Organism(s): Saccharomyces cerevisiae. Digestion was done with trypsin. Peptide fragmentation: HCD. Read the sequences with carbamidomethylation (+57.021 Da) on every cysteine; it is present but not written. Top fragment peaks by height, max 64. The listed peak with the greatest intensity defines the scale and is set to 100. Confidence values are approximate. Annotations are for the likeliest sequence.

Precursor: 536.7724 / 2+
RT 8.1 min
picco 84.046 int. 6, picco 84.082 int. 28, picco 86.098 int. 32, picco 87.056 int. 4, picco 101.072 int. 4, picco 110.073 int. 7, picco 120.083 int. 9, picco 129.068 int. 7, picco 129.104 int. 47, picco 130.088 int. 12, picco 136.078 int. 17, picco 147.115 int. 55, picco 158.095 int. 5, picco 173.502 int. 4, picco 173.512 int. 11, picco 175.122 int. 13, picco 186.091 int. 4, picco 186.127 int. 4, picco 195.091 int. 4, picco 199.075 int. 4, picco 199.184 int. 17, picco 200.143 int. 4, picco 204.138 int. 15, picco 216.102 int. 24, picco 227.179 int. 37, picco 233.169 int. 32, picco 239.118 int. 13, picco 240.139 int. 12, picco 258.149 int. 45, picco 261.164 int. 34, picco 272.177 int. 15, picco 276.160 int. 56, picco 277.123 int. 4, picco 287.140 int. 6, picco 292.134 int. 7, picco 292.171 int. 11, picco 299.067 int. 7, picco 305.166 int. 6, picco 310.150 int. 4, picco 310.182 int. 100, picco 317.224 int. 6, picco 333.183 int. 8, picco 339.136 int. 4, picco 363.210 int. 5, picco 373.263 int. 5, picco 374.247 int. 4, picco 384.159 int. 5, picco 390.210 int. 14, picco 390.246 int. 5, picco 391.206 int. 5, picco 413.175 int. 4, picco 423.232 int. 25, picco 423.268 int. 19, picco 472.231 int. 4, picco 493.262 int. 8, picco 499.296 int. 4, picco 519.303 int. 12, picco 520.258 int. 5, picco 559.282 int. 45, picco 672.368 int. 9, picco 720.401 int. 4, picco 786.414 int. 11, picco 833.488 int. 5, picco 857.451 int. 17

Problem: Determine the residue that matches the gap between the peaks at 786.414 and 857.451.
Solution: Spacing 71.037 -> alanine (A), residue mass 71.037.

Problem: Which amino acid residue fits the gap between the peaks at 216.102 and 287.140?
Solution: Peak-to-peak difference 71.038; matches alanine (A), residue mass 71.037.

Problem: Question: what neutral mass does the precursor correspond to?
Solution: 1071.530 Da, where the mass equals 2 times (m/z − 1.00728).

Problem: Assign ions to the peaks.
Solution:
276.160	y_2
147.115	y_1
129.104	y_1-H2O
559.282	y_5
258.149	y_2-H2O
86.098	immonium L/I
84.082	immonium K-NH3
216.102	b_2
857.451	y_8
130.088	y_1-NH3
786.414	y_7
672.368	y_6
333.183	y_3
84.046	immonium E-H2O
287.140	b_3
384.159	b_4-NH3
199.075	b_2-NH3
413.175	internal-PEGE
87.056	immonium N

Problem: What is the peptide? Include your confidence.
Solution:
- TNANLPEGEK | 99%

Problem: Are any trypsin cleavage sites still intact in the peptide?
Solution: No, none.

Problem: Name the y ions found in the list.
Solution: y1, y2, y3, y5, y6, y7 and y8.